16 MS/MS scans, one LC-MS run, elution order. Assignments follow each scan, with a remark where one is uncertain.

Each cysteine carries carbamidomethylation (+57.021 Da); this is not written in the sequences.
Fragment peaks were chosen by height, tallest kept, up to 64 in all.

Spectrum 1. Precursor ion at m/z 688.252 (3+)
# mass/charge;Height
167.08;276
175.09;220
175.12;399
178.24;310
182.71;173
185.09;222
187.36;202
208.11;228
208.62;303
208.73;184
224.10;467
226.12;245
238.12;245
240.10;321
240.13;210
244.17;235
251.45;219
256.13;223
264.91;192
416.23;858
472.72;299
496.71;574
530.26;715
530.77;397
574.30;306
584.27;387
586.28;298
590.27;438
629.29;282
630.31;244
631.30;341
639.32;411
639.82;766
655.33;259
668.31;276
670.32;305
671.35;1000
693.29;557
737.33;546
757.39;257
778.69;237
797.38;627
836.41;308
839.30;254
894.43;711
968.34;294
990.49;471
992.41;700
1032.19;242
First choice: SGERSGYS[+79.9663]S[+79.9663]PGS[+79.9663]PGTPGSR (65%) or SGERSGY[+79.9663]SS[+79.9663]PGS[+79.9663]PGTPGSR (5%) or something else (30%)
The peaks do not settle the modification site.
Ion assignments (best match):
175.12 y1 +R
416.23 y4 +PGS
208.62 y4(2+)
574.30 y6 +GT
671.35 y7 +P
992.41 y10 +PGS[+79.9663]
496.71 y10(2+)
737.33 b7
797.38 y9-H3PO4
894.43 y10-H3PO4
238.12 internal PGT-H2O
256.13 internal PGT

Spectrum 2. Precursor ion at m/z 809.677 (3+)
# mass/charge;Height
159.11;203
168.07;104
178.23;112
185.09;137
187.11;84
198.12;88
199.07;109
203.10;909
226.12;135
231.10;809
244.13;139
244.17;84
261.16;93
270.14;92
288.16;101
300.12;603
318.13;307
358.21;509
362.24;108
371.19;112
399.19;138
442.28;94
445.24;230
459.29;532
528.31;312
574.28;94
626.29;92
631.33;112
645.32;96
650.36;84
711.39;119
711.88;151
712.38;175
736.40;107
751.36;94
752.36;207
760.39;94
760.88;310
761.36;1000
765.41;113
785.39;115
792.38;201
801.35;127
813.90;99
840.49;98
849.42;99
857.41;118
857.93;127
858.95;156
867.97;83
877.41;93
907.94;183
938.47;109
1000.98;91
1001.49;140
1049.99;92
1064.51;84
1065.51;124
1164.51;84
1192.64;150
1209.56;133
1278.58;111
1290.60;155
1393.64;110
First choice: TESVTSGPLS[+79.9663]PEGS[+79.9663]PSKS[+79.9663]PSKK (80%) or TESVTS[+79.9663]GPLSPEGS[+79.9663]PSKS[+79.9663]PSKK (5%) or something else (15%)
The peaks do not settle the modification site.
Ion assignments (best match):
362.24 y3 +SKK
459.29 y4 +P
626.29 y5 +S[+79.9663]
938.47 y8 +PSK
231.10 b2 +TE
318.13 b3 +S
528.31 y5-H3PO4
840.49 y8-H3PO4
1064.51 y10-H3PO4
1290.60 y12-H3PO4
1049.99 y20-H3PO4(2+)
300.12 b3-H2O
399.19 b4-H2O
203.10 a2
270.14 internal SVT-H2O
288.16 internal SVT

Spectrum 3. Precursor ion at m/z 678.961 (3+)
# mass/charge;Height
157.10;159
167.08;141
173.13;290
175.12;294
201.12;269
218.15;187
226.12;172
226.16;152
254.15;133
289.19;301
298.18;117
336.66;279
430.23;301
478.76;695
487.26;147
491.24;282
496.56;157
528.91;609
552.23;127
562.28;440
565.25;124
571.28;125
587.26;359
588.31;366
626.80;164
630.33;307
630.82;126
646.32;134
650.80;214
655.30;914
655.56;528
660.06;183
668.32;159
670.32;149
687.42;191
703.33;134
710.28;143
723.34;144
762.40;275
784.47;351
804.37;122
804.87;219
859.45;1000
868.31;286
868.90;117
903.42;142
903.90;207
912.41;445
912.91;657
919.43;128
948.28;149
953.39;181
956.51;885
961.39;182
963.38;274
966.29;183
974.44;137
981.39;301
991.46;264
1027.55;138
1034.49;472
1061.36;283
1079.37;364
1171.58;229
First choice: ISEDS[+79.9663]N[+0.9840]HGSAPPSLASDAAK (90%)
Calculated monoisotopic mass: 2033.8579 Da | Bond coverage: 11 of 19
Ion assignments:
218.15 y2 +AK
289.19 y3 +A
491.24 y5 +SD
562.28 y6 +A
762.40 y8 +SL
859.45 y9 +P
430.23 y9(2+)
956.51 y10 +P
478.76 y10(2+)
1027.55 y11 +A
1171.58 y13 +GS
961.39 y19(2+)
201.12 b2 +IS
1079.37 b10
646.32 y14-NH3(2+)
703.33 y15-H2O(2+)
804.37 y17-H3PO4(2+)
868.90 y18-H3PO4(2+)
912.41 y19-H3PO4(2+)
981.39 b10-H3PO4
1061.36 b10-H2O
173.13 a2
298.18 internal PSL
804.87 y17-H3PO4(2+) M+1
912.91 y19-H3PO4(2+) M+1

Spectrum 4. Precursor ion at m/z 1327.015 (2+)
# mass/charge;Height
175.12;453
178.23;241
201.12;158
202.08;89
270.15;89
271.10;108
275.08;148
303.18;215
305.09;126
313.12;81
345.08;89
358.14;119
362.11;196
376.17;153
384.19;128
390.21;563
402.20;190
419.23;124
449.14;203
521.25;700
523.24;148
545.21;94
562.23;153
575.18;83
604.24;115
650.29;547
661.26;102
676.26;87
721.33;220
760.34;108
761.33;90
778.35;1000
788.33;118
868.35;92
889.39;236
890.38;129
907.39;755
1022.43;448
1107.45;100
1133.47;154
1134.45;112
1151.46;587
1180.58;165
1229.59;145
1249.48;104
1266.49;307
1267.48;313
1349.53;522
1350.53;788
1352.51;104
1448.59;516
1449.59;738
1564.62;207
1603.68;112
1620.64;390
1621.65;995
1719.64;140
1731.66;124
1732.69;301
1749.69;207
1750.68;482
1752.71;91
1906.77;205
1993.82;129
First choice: LSSNCSGVEGDVT[+79.9663]DEDEGAEMSQR isolated at M+1 (99%)
Calculated monoisotopic mass: 2651.0000 Da | Bond coverage: 14 of 23
Ion assignments:
175.12 y1 +R
303.18 y2 +Q
390.21 y3 +S
521.25 y4 +M
650.29 y5 +E
721.33 y6 +A
778.35 y7 +G
907.39 y8 +E
1022.43 y9 +D
1151.46 y10 +E
1266.49 y11 +D
201.12 b2 +LS
402.20 b4 +SN
562.23 b5 +C
760.34 y7-H2O
761.33 y7-NH3
889.39 y8-H2O
1349.53 y12-H3PO4
1448.59 y13-H3PO4
1620.64 y15-H3PO4
1749.69 y16-H3PO4
270.15 b3-H2O
384.19 b4-H2O
788.33 b8-NH3
202.08 internal SN
275.08 internal NC
305.09 internal CSG
362.11 internal SNC
449.14 internal SSNC
1267.48 y11 M+1
1350.53 y12-H3PO4 M+1
1449.59 y13-H3PO4 M+1
1621.65 y15-H3PO4 M+1
1750.68 y16-H3PO4 M+1

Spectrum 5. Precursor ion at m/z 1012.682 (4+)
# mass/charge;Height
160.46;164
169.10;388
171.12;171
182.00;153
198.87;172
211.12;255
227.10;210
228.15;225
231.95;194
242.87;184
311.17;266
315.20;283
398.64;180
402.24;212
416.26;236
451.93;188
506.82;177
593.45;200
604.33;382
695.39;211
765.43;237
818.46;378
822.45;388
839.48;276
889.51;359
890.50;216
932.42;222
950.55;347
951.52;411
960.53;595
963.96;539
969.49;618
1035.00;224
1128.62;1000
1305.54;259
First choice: ARPVAAQAGKPEAKS[+79.9663]S[+79.9663]EES[+79.9663]ESDSGET[+79.9663]PAAATLTTSPAK (15%) or ARPVAAQAGKPEAKS[+79.9663]S[+79.9663]EESES[+79.9663]DSGET[+79.9663]PAAATLTTSPAK (15%) or ARPVAAQAGKPEAKSS[+79.9663]EES[+79.9663]ES[+79.9663]DSGET[+79.9663]PAAATLTTSPAK (15%) or ARPVAAQAGKPEAKS[+79.9663]SEES[+79.9663]ES[+79.9663]DSGET[+79.9663]PAAATLTTSPAK (15%) or something else (40%)
The peaks do not settle the modification site.
Ion assignments (best match):
315.20 y3 +PAK
402.24 y4 +S
604.33 y6 +TT
818.46 y8 +TL
889.51 y9 +A
960.53 y10 +A
1128.62 y12 +PA
228.15 b2 +AR
765.43 b8
822.45 b9 +G
950.55 b10 +K
211.12 b2-NH3
169.10 internal PA
227.10 internal PE
311.17 internal PAAA

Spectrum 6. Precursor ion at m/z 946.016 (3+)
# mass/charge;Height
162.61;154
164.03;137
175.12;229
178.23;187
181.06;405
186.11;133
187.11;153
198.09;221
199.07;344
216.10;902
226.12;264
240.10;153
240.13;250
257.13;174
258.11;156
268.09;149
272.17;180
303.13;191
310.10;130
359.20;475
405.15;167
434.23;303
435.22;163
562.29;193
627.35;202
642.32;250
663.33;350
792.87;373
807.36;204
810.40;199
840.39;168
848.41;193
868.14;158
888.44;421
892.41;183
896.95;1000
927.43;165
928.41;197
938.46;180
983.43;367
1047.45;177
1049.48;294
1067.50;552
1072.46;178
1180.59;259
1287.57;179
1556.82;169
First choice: SQSEEQS[+79.9663]EAS[+79.9663]S[+79.9663]EHLEQFTQSAEK (50%) or SQS[+79.9663]EEQS[+79.9663]EASS[+79.9663]EHLEQFTQSAEK (10%) or SQS[+79.9663]EEQS[+79.9663]EAS[+79.9663]SEHLEQFTQSAEK (10%) or SQS[+79.9663]EEQSEAS[+79.9663]S[+79.9663]EHLEQFTQSAEK (10%) or something else (20%)
The peaks do not settle the modification site.
Ion assignments (best match):
434.23 y4
562.29 y5 +Q
663.33 y6 +T
810.40 y7 +F
938.46 y8 +Q
1067.50 y9 +E
1180.59 y10 +L
216.10 b2 +SQ
303.13 b3 +S
1049.48 y9-H2O
198.09 b2-H2O
199.07 b2-NH3

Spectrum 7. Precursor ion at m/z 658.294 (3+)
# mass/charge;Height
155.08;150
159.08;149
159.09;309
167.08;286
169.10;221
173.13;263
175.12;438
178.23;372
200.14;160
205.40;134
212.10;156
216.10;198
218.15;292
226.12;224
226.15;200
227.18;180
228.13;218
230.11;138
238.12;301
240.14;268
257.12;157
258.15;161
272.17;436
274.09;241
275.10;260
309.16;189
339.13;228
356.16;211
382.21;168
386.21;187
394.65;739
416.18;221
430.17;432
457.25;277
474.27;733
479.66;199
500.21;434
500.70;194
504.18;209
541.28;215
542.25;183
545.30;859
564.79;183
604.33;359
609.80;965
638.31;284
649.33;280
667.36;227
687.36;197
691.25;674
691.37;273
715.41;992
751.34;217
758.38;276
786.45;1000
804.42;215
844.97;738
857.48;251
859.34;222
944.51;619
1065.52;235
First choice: QSS[+79.9663]APAS[+79.9663]PAASAAGLAGQAAK isolated at M+1 (85%) or QS[+79.9663]SAPAS[+79.9663]PAASAAGLAGQAAK isolated at M+1 (15%)
The peaks do not settle the modification site.
Calculated monoisotopic mass: 1970.8500 Da | Bond coverage: 8 of 20
Ion assignments (best match):
218.15 y2 +AK
474.27 y5 +GQA
545.30 y6 +A
715.41 y8 +GL
786.45 y9 +A
857.48 y10 +A
944.51 y11 +S
216.10 b2 +QS
200.14 y2-H2O
457.25 y5-NH3
356.16 b4-H3PO4
691.25 b7-H3PO4
859.34 b9-H3PO4
212.10 internal AAS-H2O
230.11 internal AAS
240.14 internal APA
257.12 internal AGQ
504.18 internal PAS[+79.9663]PA

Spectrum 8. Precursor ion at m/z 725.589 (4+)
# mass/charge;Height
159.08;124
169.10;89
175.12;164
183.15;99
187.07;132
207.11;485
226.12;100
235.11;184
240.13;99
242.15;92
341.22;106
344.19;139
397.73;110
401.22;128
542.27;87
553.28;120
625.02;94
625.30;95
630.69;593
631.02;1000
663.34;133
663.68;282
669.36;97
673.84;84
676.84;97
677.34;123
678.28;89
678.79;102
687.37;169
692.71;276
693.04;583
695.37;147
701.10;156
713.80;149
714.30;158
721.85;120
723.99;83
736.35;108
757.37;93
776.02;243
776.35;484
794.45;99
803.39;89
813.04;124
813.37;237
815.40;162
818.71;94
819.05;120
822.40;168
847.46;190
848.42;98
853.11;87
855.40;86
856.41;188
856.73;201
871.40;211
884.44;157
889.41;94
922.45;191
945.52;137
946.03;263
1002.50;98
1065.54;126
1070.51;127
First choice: HGVRPGT[+79.9663]PPTCDALAASQLQNEHSFK isolated at M+1 (40%) or something else (60%)
Ion assignments:
889.41 y7
1002.50 y8 +L
678.28 b12(2+)
713.80 b13(2+) +A
871.40 y7-H2O
687.37 b7-H3PO4
344.19 b7-H3PO4(2+)
678.79 b12(2+) M+1
714.30 b13(2+) M+1

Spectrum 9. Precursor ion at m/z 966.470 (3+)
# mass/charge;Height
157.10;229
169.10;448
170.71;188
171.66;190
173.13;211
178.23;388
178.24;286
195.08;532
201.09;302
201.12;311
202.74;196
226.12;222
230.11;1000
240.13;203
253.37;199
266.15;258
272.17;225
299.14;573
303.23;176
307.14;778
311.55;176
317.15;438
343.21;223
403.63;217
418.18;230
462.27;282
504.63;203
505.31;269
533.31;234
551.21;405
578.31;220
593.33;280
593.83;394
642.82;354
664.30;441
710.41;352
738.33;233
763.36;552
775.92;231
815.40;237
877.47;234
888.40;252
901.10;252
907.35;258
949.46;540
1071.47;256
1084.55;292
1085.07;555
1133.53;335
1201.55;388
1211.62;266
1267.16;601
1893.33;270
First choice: APPGPLPPAASPGPPAAS[+79.9663]PPAAPSS[+79.9663]PRAPR isolated at M+1 (25%) or APPGPLPPAAS[+79.9663]PGPPAASPPAAPSS[+79.9663]PRAPR isolated at M+1 (20%) or APPGPLPPAASPGPPAAS[+79.9663]PPAAPS[+79.9663]SPRAPR isolated at M+1 (5%) or something else (50%)
The peaks do not settle the modification site.
Ion assignments (best match):
272.17 y2 +PR
343.21 y3 +A
763.36 y6 +S[+79.9663]PR
169.10 b2 +AP
266.15 b3 +P
533.31 b6 +GPL
593.33 y12-H3PO4(2+)
1267.16 y27-H3PO4(2+)
505.31 a6
593.83 y12-H3PO4(2+) M+1

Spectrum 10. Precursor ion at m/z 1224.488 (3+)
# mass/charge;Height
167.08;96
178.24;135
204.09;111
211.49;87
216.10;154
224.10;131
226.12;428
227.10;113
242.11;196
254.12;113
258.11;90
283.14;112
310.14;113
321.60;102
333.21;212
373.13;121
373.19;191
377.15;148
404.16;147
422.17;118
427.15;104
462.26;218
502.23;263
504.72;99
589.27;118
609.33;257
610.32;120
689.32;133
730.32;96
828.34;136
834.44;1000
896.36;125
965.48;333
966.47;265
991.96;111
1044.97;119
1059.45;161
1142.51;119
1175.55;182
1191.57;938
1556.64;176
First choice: GPSSQEDESGGLEDS[+79.9663]PDRGACST[+79.9663]PEMPQFESVK isolated at M+1 (25%) or GPSSQEDESGGLEDS[+79.9663]PDRGACS[+79.9663]TPEMPQFESVK isolated at M+1 (15%) or GPSSQEDES[+79.9663]GGLEDS[+79.9663]PDRGACSTPEMPQFESVK isolated at M+1 (10%) or GPSSQEDES[+79.9663]GGLEDSPDRGACST[+79.9663]PEMPQFESVK isolated at M+1 (10%) or something else (40%)
The peaks do not settle the modification site.
Ion assignments (best match):
333.21 y3 +SVK
462.26 y4 +E
609.33 y5 +F
834.44 y7 +PQ
965.48 y8 +M
1191.57 y10 +PE
730.32 y12(2+) +ST[+79.9663]
242.11 b3 +GPS
224.10 b3-H2O
216.10 internal SQ
226.12 internal PQ
227.10 internal PE
258.11 internal QE
373.13 internal QED
373.19 internal PQF
502.23 internal PQFE
589.27 internal PQFES

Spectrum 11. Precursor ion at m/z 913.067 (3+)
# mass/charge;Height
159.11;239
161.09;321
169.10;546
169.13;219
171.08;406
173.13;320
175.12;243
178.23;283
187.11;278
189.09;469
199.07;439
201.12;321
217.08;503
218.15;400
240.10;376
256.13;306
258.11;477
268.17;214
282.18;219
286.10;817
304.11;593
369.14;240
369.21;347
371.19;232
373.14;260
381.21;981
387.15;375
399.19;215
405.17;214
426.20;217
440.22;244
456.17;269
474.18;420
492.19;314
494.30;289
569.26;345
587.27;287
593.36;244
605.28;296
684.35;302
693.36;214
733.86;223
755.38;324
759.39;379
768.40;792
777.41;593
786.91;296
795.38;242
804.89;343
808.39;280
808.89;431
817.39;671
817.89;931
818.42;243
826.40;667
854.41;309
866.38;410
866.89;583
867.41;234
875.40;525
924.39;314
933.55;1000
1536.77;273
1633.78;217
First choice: TSSESIVSVPASS[+79.9663]TS[+79.9663]GS[+79.9663]PSRVIYAK (20%) or TSSESIVSVPAS[+79.9663]STS[+79.9663]GS[+79.9663]PSRVIYAK (15%) or TSSESIVSVPASS[+79.9663]T[+79.9663]SGS[+79.9663]PSRVIYAK (15%) or TSSESIVSVPAS[+79.9663]S[+79.9663]TSGS[+79.9663]PSRVIYAK (15%) or something else (35%)
The peaks do not settle the modification site.
Ion assignments (best match):
218.15 y2 +AK
381.21 y3 +Y
494.30 y4 +I
593.36 y5 +V
933.55 y8 +PSR
924.39 y16(2+)
189.09 b2 +TS
492.19 b5 +SES
605.28 b6 +I
201.12 y2-NH3
875.40 y16-H3PO4(2+)
171.08 b2-H2O
258.11 b3-H2O
387.15 b4-H2O
474.18 b5-H2O
587.27 b6-H2O
161.09 a2
256.13 internal PAS
268.17 internal VPA
286.10 internal SSE-H2O
304.11 internal SSE

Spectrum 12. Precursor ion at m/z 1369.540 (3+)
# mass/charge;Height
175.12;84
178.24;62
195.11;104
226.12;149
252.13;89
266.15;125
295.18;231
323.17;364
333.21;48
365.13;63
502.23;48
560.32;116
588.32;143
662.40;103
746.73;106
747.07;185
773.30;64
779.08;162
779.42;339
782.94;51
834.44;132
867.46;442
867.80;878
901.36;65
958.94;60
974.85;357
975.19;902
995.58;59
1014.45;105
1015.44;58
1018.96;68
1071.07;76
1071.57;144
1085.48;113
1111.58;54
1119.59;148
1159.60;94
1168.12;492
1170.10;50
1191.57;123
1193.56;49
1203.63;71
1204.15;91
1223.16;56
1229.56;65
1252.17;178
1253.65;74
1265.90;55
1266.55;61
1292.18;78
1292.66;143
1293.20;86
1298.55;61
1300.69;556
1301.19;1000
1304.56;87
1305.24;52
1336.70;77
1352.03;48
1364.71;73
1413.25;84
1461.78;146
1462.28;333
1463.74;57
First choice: no reliable match

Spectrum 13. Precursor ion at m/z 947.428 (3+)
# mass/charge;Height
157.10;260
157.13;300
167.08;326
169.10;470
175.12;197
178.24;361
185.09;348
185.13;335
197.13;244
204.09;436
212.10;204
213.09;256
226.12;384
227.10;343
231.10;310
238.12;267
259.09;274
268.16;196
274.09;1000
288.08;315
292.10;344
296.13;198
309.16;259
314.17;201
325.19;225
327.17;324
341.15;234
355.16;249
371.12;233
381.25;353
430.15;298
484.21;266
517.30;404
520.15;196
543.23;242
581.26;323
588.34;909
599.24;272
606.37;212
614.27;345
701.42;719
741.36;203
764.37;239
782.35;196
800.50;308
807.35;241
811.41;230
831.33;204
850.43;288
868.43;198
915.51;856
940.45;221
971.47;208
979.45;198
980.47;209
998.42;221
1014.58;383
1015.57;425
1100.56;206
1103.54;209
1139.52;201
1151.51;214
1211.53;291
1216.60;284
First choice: ALLT[+79.9663]PQDEECADGDTEVDVIAEQLK isolated at M+1 (85%) or something else (15%)
Calculated monoisotopic mass: 2838.2518 Da | Bond coverage: 7 of 24
Ion assignments:
517.30 y4
588.34 y5 +A
701.42 y6 +I
800.50 y7 +V
915.51 y8 +D
1014.58 y9 +V
185.13 b2 +AL
381.25 b4-H3PO4
850.43 b8-H3PO4
157.13 a2
288.08 internal DGD
314.17 internal VDV
341.15 internal PQD

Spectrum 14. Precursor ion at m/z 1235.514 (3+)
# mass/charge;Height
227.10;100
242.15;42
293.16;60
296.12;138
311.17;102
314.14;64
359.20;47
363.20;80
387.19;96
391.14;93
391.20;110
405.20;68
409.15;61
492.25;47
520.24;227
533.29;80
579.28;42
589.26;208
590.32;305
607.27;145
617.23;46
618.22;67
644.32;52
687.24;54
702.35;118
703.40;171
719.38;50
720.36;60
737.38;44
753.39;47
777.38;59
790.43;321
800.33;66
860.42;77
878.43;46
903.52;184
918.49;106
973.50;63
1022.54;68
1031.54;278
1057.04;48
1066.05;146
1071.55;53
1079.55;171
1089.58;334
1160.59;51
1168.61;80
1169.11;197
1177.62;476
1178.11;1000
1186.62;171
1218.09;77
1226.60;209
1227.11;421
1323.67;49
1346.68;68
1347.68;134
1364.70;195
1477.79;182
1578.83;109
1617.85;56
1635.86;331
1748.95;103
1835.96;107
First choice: S[+79.9663]AFKLDSDSDEEDAQFFSMAS[+79.9663]GVPQTPAPEPSR isolated at M+1 (20%) or S[+79.9663]AFKLDSDSDEEDAQFFS[+79.9663]MASGVPQTPAPEPSR isolated at M+1 (10%) or S[+79.9663]AFKLDS[+79.9663]DSDEEDAQFFSMASGVPQTPAPEPSR isolated at M+1 (10%) or S[+79.9663]AFKLDSDS[+79.9663]DEEDAQFFSMASGVPQTPAPEPSR isolated at M+1 (5%) or something else (55%)
The peaks do not settle the modification site.
Ion assignments (best match):
359.20 y3 +PSR
753.39 y7
1079.55 y10 +PQT
1160.59 y11-H2O
589.26 b11-H3PO4(2+)

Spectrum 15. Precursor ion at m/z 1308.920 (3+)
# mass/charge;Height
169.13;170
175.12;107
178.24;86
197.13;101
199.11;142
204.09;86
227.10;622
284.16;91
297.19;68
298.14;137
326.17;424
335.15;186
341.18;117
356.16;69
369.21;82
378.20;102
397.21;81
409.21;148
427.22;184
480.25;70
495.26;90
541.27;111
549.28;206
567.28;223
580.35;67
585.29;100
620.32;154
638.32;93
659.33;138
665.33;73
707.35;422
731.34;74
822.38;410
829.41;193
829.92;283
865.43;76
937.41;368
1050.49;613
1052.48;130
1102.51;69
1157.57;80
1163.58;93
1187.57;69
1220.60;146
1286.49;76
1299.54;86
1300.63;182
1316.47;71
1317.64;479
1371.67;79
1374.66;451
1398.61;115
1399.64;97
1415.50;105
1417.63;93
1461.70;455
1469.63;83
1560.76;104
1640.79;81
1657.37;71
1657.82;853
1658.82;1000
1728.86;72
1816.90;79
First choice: LASPS[+79.9663]GS[+79.9663]TSS[+79.9663]GLEVVAPEVTSAPVSGPGILDDSATICR (15%) or LASPS[+79.9663]GS[+79.9663]TS[+79.9663]SGLEVVAPEVTSAPVSGPGILDDSATICR (10%) or LAS[+79.9663]PSGS[+79.9663]T[+79.9663]SSGLEVVAPEVTSAPVSGPGILDDSATICR (10%) or LASPS[+79.9663]GST[+79.9663]SS[+79.9663]GLEVVAPEVTSAPVSGPGILDDSATICR (10%) or something else (55%)
The peaks do not settle the modification site.
Ion assignments (best match):
175.12 y1 +R
335.15 y2 +C
549.28 y4 +TI
620.32 y5 +A
707.35 y6 +S
822.38 y7 +D
937.41 y8 +D
1050.49 y9 +L
1163.58 y10 +I
1220.60 y11 +G
1317.64 y12 +P
659.33 y12(2+)
1374.66 y13 +G
1461.70 y14 +S
731.34 y14(2+)
1560.76 y15 +V
1657.82 y16 +P
829.41 y16(2+)
1728.86 y17 +A
369.21 b4
1300.63 y12-NH3
1640.79 y16-NH3
495.26 b6-H3PO4
1316.47 b13-H3PO4
169.13 internal PV-CO
197.13 internal PV
199.11 internal PE-CO
227.10 internal PE
284.16 internal PVS
298.14 internal APE
326.17 internal PEV
341.18 internal PVSG
397.21 internal VAPE
427.22 internal PEVT
829.92 y16(2+) M+1
1658.82 y16 M+1

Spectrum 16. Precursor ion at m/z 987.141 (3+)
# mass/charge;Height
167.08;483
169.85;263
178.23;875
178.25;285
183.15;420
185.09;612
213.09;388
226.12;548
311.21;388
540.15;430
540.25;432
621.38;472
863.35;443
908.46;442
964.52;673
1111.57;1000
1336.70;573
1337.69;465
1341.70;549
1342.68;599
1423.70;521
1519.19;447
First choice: LSAS[+79.9663]PPGHPTPIDGGASPQFDLDVFISR isolated at M+1 (30%) or LSASPPGHPT[+79.9663]PIDGGASPQFDLDVFISR isolated at M+1 (10%) or LSASPPGHPTPIDGGAS[+79.9663]PQFDLDVFISR isolated at M+1 (10%) or LS[+79.9663]ASPPGHPTPIDGGASPQFDLDVFISR isolated at M+1 (5%) or something else (45%)
The peaks do not settle the modification site.
Ion assignments (best match):
621.38 y5
964.52 y8 +DLD
1111.57 y9 +F
1336.70 y11 +PQ
1423.70 y12 +S

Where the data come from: organism=Mus musculus. Recorded for this sample: strain: C57; material: sensorimotor cortex homogenate; treatment: monomeric alpha-synuclein (control); time: 3 months post-injection; extract: phosphopeptide enrichment (PolyMAC). Digestion protease: trypsin. For these measurements the instrument was Orbitrap Fusion Lumos and fragmentation was done by HCD.